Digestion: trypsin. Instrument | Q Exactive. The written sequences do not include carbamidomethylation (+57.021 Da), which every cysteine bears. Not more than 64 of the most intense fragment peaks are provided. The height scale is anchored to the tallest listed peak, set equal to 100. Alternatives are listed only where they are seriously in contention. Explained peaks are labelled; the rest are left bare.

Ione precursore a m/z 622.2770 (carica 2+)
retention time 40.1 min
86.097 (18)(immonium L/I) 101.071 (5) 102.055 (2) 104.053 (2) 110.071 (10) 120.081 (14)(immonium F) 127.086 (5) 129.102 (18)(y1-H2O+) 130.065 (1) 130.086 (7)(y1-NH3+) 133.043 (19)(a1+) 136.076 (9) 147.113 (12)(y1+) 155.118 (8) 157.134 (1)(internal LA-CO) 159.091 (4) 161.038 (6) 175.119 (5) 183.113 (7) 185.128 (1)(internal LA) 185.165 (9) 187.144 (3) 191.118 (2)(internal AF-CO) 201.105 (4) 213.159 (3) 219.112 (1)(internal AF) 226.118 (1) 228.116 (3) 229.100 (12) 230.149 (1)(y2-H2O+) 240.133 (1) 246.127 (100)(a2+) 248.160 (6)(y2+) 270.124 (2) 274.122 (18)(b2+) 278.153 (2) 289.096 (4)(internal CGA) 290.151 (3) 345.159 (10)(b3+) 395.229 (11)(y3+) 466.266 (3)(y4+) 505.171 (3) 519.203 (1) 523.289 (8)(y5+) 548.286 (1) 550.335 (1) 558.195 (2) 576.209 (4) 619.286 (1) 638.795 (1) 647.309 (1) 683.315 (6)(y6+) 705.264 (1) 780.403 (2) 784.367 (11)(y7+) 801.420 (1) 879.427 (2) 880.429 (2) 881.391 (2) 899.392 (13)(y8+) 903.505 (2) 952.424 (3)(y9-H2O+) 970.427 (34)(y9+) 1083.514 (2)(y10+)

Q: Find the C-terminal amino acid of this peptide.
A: Lysine (K).

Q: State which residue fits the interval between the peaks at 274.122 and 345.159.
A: With a residue mass of 71.037, alanine (A) matches the gap of 71.037.

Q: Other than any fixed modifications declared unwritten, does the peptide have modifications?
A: The answer is no.

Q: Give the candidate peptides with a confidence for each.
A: CLADTCGAFTK, confident, 99%

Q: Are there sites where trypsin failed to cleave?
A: No.